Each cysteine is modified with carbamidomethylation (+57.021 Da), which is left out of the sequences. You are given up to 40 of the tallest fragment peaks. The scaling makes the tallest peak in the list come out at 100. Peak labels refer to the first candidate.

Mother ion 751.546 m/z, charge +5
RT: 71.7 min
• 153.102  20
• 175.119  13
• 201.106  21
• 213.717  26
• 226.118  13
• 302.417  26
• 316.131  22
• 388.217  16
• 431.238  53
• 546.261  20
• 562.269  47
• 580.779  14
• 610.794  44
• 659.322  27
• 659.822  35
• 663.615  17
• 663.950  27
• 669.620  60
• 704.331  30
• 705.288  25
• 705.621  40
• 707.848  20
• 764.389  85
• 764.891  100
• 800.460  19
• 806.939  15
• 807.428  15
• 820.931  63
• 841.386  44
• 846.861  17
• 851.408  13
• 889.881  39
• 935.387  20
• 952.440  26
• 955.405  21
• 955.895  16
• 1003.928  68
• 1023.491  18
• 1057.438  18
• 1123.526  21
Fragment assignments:
| m/z | ion |
|---|---|
| 175.119 | y1 +R |
| 431.238 | y4 +GAQ |
| 546.261 | y5 +N[Deamidated] |
| 704.331 | y7 +GT |
| 851.408 | y8 +F |
| 952.440 | y9 +T |
| 1023.491 | y10 +A |
| 580.779 | y11++ +H |
| 935.387 | y17++ |
| 1057.438 | y19++ +PM[Oxidation] |
| 705.288 | y19+++ |
| 316.131 | b6++ |
| 841.386 | b8 +PL |
| 1123.526 | b11 +PQG |
| 562.269 | b11++ |
| 610.794 | b12++ +P |
| 659.322 | b13++ +P |
| 707.848 | b14++ +P |
| 764.389 | b15++ +L |
| 820.931 | b16++ +L |
| 226.118 | PQ internal |
| 659.822 | b13++ isotope |
| 705.621 | y19+++ isotope |
| 764.891 | b15++ isotope |
Ranking:
1. DHSHGPPLPQGPPPLLPM[Oxidation]SCSSCQHATFGTN[Deamidated]GAQR [90%]
2. DHSHGPPLPQGPPPLLP[Oxidation]MSCSSCQHATFGTN[Deamidated]GAQR [5%]
The doubt is over which residue is modified.
Formula: C158H241N49O52S3
Monoisotopic mass: 3752.6882 Da
Explained intensity: 66%
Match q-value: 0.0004
Measured neutral mass: 3752.694 Da
Order taken from the database: D1-P6, P7-L8, P9-G11, P17-M18, S19-Q24, G29-T30, G32-Q34

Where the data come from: Species: Homo sapiens. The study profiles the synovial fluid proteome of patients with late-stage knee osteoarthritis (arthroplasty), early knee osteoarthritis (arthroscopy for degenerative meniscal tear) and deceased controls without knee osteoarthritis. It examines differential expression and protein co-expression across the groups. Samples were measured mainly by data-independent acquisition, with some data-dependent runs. The peptides result from digestion with trypsin. The instrument in this experiment was Q Exactive HF-X; ions were fragmented by HCD.